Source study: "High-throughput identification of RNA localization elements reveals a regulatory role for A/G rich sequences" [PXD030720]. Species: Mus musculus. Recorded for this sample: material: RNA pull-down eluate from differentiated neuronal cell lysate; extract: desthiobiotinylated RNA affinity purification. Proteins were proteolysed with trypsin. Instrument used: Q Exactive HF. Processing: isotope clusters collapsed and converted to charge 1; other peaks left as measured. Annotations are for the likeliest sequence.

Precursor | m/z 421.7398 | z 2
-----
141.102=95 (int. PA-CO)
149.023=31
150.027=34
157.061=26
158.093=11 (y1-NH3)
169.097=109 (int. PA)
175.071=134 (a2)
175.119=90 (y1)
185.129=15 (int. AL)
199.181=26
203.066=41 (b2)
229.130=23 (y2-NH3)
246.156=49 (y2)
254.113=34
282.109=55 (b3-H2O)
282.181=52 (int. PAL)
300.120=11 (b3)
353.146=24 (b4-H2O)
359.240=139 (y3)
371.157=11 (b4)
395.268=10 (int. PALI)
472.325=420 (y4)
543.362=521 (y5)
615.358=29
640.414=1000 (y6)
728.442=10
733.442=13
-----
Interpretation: DSPALIAR (55%); or SDPALLAR (40%)